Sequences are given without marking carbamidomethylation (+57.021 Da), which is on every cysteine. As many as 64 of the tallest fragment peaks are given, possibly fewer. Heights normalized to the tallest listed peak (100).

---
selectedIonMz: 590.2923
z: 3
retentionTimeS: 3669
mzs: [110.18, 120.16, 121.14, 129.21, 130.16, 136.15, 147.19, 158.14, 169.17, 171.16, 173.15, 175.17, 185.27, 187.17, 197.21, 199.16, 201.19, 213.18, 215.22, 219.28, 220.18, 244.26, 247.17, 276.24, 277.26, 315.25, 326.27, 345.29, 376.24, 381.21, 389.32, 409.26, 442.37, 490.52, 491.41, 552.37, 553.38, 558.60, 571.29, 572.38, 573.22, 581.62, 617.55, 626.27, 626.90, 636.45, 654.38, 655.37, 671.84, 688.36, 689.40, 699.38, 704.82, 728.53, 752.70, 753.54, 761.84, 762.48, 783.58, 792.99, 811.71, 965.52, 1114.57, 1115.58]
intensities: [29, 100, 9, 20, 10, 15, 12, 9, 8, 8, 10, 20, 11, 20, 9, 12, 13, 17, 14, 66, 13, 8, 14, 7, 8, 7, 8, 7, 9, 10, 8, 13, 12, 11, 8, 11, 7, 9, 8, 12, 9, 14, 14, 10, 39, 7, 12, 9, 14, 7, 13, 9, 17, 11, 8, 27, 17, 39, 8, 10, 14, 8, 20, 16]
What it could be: {"FVNGVHGTQ[Deamidated]EFYLTR": 0.50, "FVN[Deamidated]GVHGTQEFYLTR": 0.45}
Source protein: Uncharacterized protein (SPN3US_0083, G5DEH6) | Residues: 60-74 | Protein's organism: Salmonella phage | Neutral mass: 1767.855 Da
Ion assignments (first sequence):
y1	175.17
y2	276.24
y3	389.32
y4	552.37
y5	699.38
y9^2	558.60
y10^2	626.90
y12^2	704.82
y13^2	761.84
y14^2	811.71
b2	247.17
b6	654.38
y1-17	158.14
b6-18	636.45
a2	219.28
imm. H	110.18
imm. F	120.16
imm. Y	136.15

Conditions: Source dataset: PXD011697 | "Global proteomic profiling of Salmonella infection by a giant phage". organism=Salmonella phage SPN3US. The sample: material: cells; medium: M9CA medium with glucose. The protease here was trypsin. Source instrument: Orbitrap Fusion Lumos. MS2 resolution: low (0.5 m/z tolerance).